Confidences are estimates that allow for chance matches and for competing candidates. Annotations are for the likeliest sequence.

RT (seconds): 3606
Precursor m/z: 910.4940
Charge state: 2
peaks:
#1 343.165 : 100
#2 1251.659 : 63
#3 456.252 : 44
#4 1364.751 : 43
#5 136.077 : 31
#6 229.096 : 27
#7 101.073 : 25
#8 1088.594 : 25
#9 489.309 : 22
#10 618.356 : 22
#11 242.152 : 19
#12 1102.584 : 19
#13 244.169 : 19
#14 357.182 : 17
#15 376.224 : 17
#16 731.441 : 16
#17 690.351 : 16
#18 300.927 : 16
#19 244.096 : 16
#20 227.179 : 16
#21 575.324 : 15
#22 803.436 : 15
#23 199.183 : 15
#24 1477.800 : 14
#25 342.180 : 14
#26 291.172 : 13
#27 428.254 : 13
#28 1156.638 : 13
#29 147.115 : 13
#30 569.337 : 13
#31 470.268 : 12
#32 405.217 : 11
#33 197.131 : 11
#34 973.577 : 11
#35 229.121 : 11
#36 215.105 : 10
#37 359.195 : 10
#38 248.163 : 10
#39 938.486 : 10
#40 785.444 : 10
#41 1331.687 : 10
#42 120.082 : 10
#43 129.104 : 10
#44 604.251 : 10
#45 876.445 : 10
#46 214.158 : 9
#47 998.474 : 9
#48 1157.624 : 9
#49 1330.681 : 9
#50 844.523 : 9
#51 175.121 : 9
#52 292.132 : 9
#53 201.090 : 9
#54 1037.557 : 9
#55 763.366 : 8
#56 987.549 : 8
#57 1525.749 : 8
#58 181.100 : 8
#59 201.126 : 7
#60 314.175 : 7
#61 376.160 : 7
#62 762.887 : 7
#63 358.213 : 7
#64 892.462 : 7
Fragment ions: 147.115 y1 +K | 248.163 y2 +T | 376.224 y3 +Q | 489.309 y4 +I | 618.356 y5 +E | 731.441 y6 +L | 844.523 y7 +L | 973.577 y8 +E | 1088.594 y9 +D | 1251.659 y10 +Y | 1364.751 y11 +I | 215.105 b2 +VD | 343.165 b3 +Q | 456.252 b4 +I | 569.337 b5 +I | 1331.687 b11 | 129.104 y1-H2O | 358.213 y3-H2O | 359.195 y3-NH3 | 428.254 a4 | 199.183 internal II-CO | 214.158 internal QI-CO | 227.179 internal II | 242.152 internal QI | 244.096 internal DQ | 357.182 internal DQI | 470.268 internal DQII | 101.073 immonium Q | 136.077 immonium Y
Peptide: VDQIIYDELLEIQTK
Probability: 90%
Modifications: none
Chemical formula: C82H134N18O28
Theoretical neutral mass: 1818.9615 Da
Precursor mass error: +6.6 ppm
Share of listed intensity explained: 61%
Cleavages seen: 13 of 14
Observed mass: 1818.973 Da

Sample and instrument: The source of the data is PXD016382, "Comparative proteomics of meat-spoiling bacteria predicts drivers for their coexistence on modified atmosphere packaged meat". Conditions of this sample: material: bacterial cells; medium: meat simulation medium; time: exponential growth phase. Protease used: trypsin. Instrument: Q Exactive HF-X, HCD.